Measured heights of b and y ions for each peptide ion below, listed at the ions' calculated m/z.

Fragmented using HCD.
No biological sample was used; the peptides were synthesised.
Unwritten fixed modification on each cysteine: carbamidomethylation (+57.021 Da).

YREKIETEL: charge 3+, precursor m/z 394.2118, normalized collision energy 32
-----
picco 132.102: 100 (y1)
picco 289.158: 5 (b4++)
picco 320.172: 16 (b2)
picco 345.700: 13 (b5++)
picco 410.222: 13 (b6++)
picco 449.214: 43 (b3)
picco 460.745: 10 (b7++)
picco 525.267: 6 (b8++)
picco 577.309: 46 (b4)
picco 604.319: 29 (y5)
picco 690.393: 17 (b5)
picco 819.436: 29 (b6)
-----

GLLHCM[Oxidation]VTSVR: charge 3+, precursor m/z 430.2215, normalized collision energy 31
-----
picco 171.113: 15 (b2)
picco 175.119: 33 (y1)
picco 231.637: 1 (y4++)
picco 274.187: 8 (y2)
picco 284.197: 1 (b3)
picco 361.219: 56 (y3)
picco 364.665: 4 (b6++)
picco 421.256: 3 (b4)
picco 434.704: 3 (y7++)
picco 462.267: 100 (y4)
picco 464.723: 1 (b8++)
picco 503.234: 45 (y8++)
picco 559.776: 26 (y9++)
picco 561.336: 28 (y5)
picco 581.286: 6 (b5)
picco 708.371: 7 (y6)
picco 728.322: 13 (b6)
picco 827.390: 3 (b7)
picco 868.402: 26 (y7)
-----

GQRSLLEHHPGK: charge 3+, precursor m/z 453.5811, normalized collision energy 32
-----
picco 147.113: 50 (y1)
picco 204.134: 43 (y2)
picco 219.627: 8 (y4++)
picco 288.156: 26 (y5++)
picco 301.187: 100 (y3)
picco 342.188: 6 (b3)
picco 409.219: 7 (y7++)
picco 429.220: 17 (b4)
picco 438.246: 32 (y4)
picco 461.249: 24 (b8++)
picco 529.778: 38 (b9++)
picco 542.305: 50 (b5)
picco 575.305: 11 (y5)
picco 606.815: 18 (b11++)
picco 655.389: 26 (b6)
picco 704.347: 18 (y6)
picco 784.431: 46 (b7)
picco 817.432: 8 (y7)
picco 921.490: 83 (b8)
-----

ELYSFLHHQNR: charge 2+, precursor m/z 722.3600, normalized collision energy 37
-----
picco 175.119: 20 (y1)
picco 243.134: 50 (b2)
picco 289.162: 15 (y2)
picco 346.173: 28 (y5++)
picco 402.715: 5 (y6++)
picco 406.197: 6 (b3)
picco 417.220: 35 (y3)
picco 476.249: 7 (y7++)
picco 493.229: 7 (b4)
picco 519.765: 13 (y8++)
picco 554.279: 100 (y4)
picco 601.297: 9 (y9++)
picco 640.298: 2 (b5)
picco 657.839: 2 (y10++)
picco 691.338: 96 (y5)
picco 804.422: 45 (y6)
picco 890.441: 2 (b7)
picco 951.491: 25 (y7)
picco 1027.500: 3 (b8)
picco 1038.523: 52 (y8)
picco 1201.586: 25 (y9)
-----

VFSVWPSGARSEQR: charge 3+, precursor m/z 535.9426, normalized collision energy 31
-----
picco 175.119: 17 (y1)
picco 247.144: 15 (b2)
picco 303.178: 14 (y2)
picco 334.176: 8 (b3)
picco 445.726: 3 (y8++)
picco 494.252: 33 (y9++)
picco 587.292: 100 (y10++)
picco 587.804: 57 (b11++)
picco 619.324: 3 (b5)
picco 636.826: 16 (y11++)
picco 675.353: 3 (y5)
picco 680.342: 100 (y12++)
picco 716.354: 3 (b13++)
picco 716.377: 3 (b6)
picco 746.390: 5 (y6)
picco 753.876: 25 (y13++)
picco 987.497: 2 (y9)
-----

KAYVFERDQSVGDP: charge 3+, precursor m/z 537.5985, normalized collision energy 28
-----
picco 116.071: 96 (y1)
picco 200.139: 4 (b2)
picco 231.098: 11 (y2)
picco 288.119: 2 (y3)
picco 363.203: 4 (b3)
picco 462.271: 6 (b4)
picco 505.259: 2 (b8++)
picco 569.288: 9 (b9++)
picco 612.804: 31 (b10++)
picco 662.338: 14 (b11++)
picco 690.849: 11 (b12++)
picco 748.362: 100 (b13++)
picco 1009.510: 2 (b8)
-----

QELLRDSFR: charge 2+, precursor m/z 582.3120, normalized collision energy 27
-----
picco 175.119: 44 (y1)
picco 258.108: 7 (b2)
picco 322.187: 5 (y2)
picco 371.193: 3 (b3)
picco 409.219: 100 (y3)
picco 453.761: 51 (y7++)
picco 524.246: 16 (y4)
picco 640.378: 6 (b5)
picco 680.347: 5 (y5)
picco 755.405: 74 (b6)
picco 989.505: 24 (b8)
-----

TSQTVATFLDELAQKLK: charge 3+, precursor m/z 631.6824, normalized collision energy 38
-----
picco 147.113: 31 (y1)
picco 189.087: 47 (b2)
picco 260.197: 31 (y2)
picco 317.146: 20 (b3)
picco 350.739: 2 (y6++)
picco 388.292: 49 (y3)
picco 415.261: 1 (y7++)
picco 418.193: 10 (b4)
picco 472.774: 8 (y8++)
picco 516.350: 32 (y4)
picco 517.262: 5 (b5)
picco 529.316: 12 (y9++)
picco 587.388: 84 (y5)
picco 602.850: 15 (y10++)
picco 653.374: 15 (y11++)
picco 688.893: 18 (y12++)
picco 700.472: 44 (y6)
picco 738.427: 5 (y13++)
picco 788.951: 3 (y14++)
picco 817.425: 3 (b15++)
picco 829.514: 43 (y7)
picco 944.541: 100 (y8)
picco 1057.625: 53 (y9)
picco 1204.694: 30 (y10)
picco 1305.741: 20 (y11)
picco 1376.778: 19 (y12)
picco 1475.847: 3 (y13)
-----

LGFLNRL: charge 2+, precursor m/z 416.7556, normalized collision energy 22
-----
picco 132.102: 1 (y1)
picco 171.113: 24 (b2)
picco 258.169: 1 (y4++)
picco 288.203: 2 (y2)
picco 318.181: 15 (b3)
picco 331.703: 33 (y5++)
picco 351.208: 3 (b6++)
picco 360.214: 3 (y6++)
picco 402.246: 37 (y3)
picco 431.265: 1 (b4)
picco 515.330: 51 (y4)
picco 545.308: 1 (b5)
picco 662.398: 50 (y5)
picco 701.409: 1 (b6)
picco 719.420: 100 (y6)
-----

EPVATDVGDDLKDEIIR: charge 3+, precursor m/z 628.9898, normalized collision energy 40
-----
picco 175.119: 68 (y1)
picco 227.103: 10 (b2)
picco 288.203: 20 (y2)
picco 326.171: 1 (b3)
picco 387.229: 17 (y6++)
picco 397.208: 2 (b4)
picco 401.287: 32 (y3)
picco 443.771: 18 (y7++)
picco 501.285: 15 (y8++)
picco 530.330: 79 (y4)
picco 558.798: 12 (y9++)
picco 587.309: 53 (y10++)
picco 636.843: 41 (y11++)
picco 645.357: 100 (y5)
picco 694.357: 16 (y12++)
picco 744.881: 15 (y13++)
picco 773.452: 64 (y6)
picco 780.399: 10 (y14++)
picco 829.933: 1 (y15++)
picco 886.536: 41 (y7)
picco 1001.563: 33 (y8)
picco 1116.589: 18 (y9)
picco 1173.611: 79 (y10)
picco 1272.679: 14 (y11)
picco 1387.706: 9 (y12)
picco 1488.754: 2 (y13)
-----

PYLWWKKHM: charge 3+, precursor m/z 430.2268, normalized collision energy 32
-----
picco 150.058: 89 (y1)
picco 261.123: 73 (b2)
picco 287.117: 100 (y2)
picco 374.207: 38 (b3)
picco 415.212: 40 (y3)
picco 458.237: 41 (y6++)
picco 514.779: 20 (y7++)
picco 543.307: 53 (y4)
picco 596.310: 14 (y8++)
picco 729.386: 60 (y5)
picco 915.466: 34 (y6)
picco 1028.550: 6 (y7)
-----

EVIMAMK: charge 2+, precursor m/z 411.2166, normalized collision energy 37
-----
picco 147.113: 100 (y1)
picco 229.118: 5 (b2)
picco 278.153: 78 (y2)
picco 349.190: 65 (y3)
picco 480.231: 52 (y4)
picco 593.315: 22 (y5)
-----

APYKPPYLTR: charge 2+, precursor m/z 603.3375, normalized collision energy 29
-----
picco 169.097: 14 (b2)
picco 175.119: 2 (y1)
picco 276.167: 1 (y2)
picco 325.187: 1 (y5++)
picco 332.160: 11 (b3)
picco 373.713: 9 (y6++)
picco 437.761: 6 (y7++)
picco 460.255: 8 (b4)
picco 519.293: 1 (y8++)
picco 552.314: 1 (y4)
picco 557.308: 1 (b5)
picco 567.819: 11 (y9++)
picco 649.367: 6 (y5)
picco 746.420: 100 (y6)
picco 874.515: 9 (y7)
picco 930.508: 1 (b8)
picco 1031.556: 1 (b9)
picco 1037.578: 10 (y8)
picco 1134.631: 1 (y9)
-----

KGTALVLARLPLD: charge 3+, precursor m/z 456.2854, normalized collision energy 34
-----
picco 134.045: 50 (y1)
picco 186.124: 7 (b2)
picco 247.129: 5 (y2)
picco 285.684: 2 (b6++)
picco 287.171: 5 (b3)
picco 342.226: 4 (b7++)
picco 344.182: 15 (y3)
picco 358.208: 19 (b4)
picco 399.248: 2 (y7++)
picco 455.795: 100 (b9++)
picco 457.266: 5 (y4)
picco 471.293: 77 (b5)
picco 505.324: 1 (y9++)
picco 512.337: 96 (b10++)
picco 560.864: 16 (b11++)
picco 570.361: 51 (b6)
picco 613.367: 11 (y5)
picco 617.406: 13 (b12++)
picco 683.445: 5 (b7)
picco 684.404: 57 (y6)
picco 754.482: 2 (b8)
picco 797.488: 48 (y7)
picco 896.556: 4 (y8)
picco 910.583: 1 (b9)
picco 1009.640: 1 (y9)
picco 1023.667: 1 (b10)
-----